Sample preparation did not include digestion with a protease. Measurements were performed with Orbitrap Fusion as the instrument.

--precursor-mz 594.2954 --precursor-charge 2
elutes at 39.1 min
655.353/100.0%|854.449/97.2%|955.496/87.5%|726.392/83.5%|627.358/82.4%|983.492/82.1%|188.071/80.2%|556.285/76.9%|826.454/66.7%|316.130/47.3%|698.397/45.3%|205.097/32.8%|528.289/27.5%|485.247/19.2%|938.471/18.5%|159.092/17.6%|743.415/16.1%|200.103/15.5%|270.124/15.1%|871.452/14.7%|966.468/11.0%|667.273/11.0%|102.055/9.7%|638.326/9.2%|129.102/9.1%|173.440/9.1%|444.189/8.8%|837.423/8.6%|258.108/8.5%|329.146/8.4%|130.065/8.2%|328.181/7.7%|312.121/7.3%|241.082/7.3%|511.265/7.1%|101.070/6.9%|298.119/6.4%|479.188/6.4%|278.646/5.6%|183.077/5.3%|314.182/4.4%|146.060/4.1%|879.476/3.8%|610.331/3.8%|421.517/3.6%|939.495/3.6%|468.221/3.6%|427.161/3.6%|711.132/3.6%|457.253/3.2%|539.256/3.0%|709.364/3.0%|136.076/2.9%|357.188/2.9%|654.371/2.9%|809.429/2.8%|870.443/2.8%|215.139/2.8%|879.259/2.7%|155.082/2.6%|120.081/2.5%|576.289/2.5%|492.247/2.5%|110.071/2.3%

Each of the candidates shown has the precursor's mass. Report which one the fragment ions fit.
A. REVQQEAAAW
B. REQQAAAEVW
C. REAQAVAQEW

C, namely REAQAVAQEW. A count of matched b and y ions gives 3 for A, 3 for B and 11 for C.

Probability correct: 99%
Explained peaks:
imm. Q	101.070
imm. E	102.055
imm. W	159.092
int. AQ	200.103
y1	205.097
int. QE	258.108
b5^2+	278.646
y2-H2O	316.130
b6^2+	328.181
int. EAQ	329.146
b3	357.188
y3-H2O	444.189
a4	457.253
b4-NH3	468.221
b4	485.247
b9^2+	492.247
a5	528.289
b5-NH3	539.256
b5	556.285
a6	627.358
b6-NH3	638.326
b6	655.353
a7	698.397
b7-NH3	709.364
b7	726.392
a8	826.454
b8-NH3	837.423
b8	854.449
a9	955.496
b9-NH3	966.468
b9	983.492